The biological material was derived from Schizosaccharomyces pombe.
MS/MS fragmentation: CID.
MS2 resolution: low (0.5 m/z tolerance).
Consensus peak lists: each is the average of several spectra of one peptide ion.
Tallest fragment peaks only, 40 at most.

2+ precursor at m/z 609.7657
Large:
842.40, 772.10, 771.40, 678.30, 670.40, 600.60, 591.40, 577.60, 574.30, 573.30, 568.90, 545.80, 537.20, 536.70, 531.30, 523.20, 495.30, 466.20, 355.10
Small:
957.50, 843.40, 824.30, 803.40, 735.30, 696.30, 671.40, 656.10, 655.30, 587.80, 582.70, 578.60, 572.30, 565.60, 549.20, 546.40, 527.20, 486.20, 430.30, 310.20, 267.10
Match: GATM[+15.9949]ATFGGM[+15.9949]SR
Match confidence: very strong
Lower-ranked matches: none found
Chemical formula: C48H79N15O18S2 | Calculated monoisotopic mass: 1217.5169 Da | Intensity explained: 54% | Bond coverage: 8 of 11 | Source protein: Enoyl-[acyl-carrier-protein] reductase, mitochondrial (etr1, Q10488) | Position in protein: 273-284
Assigned peaks: precursor-H2O++ (600.60) | y5 (523.20) | y6 (670.40) | y7 (771.40) | b7-H2O (678.30) | y4 (466.20) | y10++ (545.80) | y8 (842.40) | y9++ (495.30) | b6-H2O (531.30) | y11-H2O++ (572.30) | y6 isotope (671.40) | b6 (549.20) | b7 (696.30) | y8 isotope (843.40) | b8-H2O (735.30) | y9-H2O++ (486.20) | b5-H2O (430.30) | b10 (957.50) | y8-H2O (824.30)